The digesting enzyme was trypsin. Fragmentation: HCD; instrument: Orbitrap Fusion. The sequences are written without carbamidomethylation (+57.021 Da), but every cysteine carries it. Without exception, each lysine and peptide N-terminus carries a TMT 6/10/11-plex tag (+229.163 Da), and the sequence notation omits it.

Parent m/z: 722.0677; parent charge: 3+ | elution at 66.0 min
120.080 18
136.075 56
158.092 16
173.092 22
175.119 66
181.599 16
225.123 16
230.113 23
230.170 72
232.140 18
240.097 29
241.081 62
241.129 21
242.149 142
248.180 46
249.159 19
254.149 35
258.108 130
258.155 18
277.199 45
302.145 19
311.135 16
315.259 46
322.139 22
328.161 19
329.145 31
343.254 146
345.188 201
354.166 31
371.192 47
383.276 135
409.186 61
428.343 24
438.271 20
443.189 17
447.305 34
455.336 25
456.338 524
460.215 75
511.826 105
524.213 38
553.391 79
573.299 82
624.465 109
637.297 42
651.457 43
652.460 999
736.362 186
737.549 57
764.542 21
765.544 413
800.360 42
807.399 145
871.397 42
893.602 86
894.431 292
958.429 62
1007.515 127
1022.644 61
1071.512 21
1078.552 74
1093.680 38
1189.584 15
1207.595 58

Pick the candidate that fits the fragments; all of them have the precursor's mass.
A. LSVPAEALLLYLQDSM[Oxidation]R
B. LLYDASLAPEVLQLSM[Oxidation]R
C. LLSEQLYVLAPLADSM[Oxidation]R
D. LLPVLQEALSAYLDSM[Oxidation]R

Answer: D

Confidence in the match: very high
Labelled peaks:
* 175.119 = y1
* 409.186 = y3
* 524.213 = y4
* 637.297 = y5
* 800.360 = y6
* 871.397 = y7
* 958.429 = y8
* 1071.512 = y9
* 343.254 = b1
* 456.338 = b2
* 553.391 = b3
* 652.460 = b4
* 765.544 = b5
* 893.602 = b6
* 1022.644 = b7
* 1093.680 = b8
* 158.092 = y1-NH3
* 258.155 = y2-CH4SO
* 345.188 = y3-CH4SO
* 460.215 = y4-CH4SO
* 573.299 = y5-CH4SO
* 736.362 = y6-CH4SO
* 807.399 = y7-CH4SO
* 894.431 = y8-CH4SO
* 1007.515 = y9-CH4SO
* 1078.552 = y10-CH4SO
* 1207.595 = y11-CH4SO
* 315.259 = a1
* 428.343 = a2
* 624.465 = a4
* 737.549 = a5
* 230.113 = internal QE-CO
* 240.097 = internal QE-H2O
* 242.149 = internal LQ
* 258.108 = internal QE
* 311.135 = internal QEA-H2O
* 322.139 = internal SAY
* 329.145 = internal QEA
* 371.192 = internal LQE
* 438.271 = internal PVLQ
* 136.075 = imm(Y)
* 230.170 = intact tag